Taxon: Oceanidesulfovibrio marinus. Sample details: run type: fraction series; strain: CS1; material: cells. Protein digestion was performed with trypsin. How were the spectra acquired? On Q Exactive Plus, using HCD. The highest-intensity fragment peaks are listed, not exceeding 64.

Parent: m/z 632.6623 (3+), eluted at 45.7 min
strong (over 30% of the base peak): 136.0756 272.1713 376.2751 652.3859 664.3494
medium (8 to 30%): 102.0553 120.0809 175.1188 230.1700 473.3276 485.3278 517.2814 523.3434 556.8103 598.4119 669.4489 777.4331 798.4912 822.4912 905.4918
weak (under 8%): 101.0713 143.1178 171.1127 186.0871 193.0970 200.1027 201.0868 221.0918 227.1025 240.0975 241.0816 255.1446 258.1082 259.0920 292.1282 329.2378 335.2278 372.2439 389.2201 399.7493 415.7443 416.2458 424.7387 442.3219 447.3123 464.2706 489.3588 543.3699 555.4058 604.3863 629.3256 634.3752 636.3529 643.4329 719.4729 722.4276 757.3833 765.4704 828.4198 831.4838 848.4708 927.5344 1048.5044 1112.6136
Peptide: (+229.16)-ASEFIAGYAQELDPR
Confidence: secure
Alternative assignments: nothing close
Mods: a TMT 6/10/11-plex tag on the N-terminus
Calculated monoisotopic mass: 1894.9628 Da
Precursor error: +1.2 ppm
Species: Oceanidesulfovibrio marinus
Measured neutral mass: 1894.965 Da
Order not fixed by the main ion series: A1-E3, E11-D13
Peaks accounted for:
mz,ion
175.12,y1
272.17,y2
629.33,y5
757.38,y6
828.42,y7
1048.50,y9
517.28,b3
664.35,b4
777.43,b5
848.47,b6
905.49,b7
255.14,y2-NH3
636.35,a4
292.13,internal AGY
389.22,internal FIAG
101.07,immonium Q
102.06,immonium E
120.08,immonium F
136.08,immonium Y
230.17,whole tag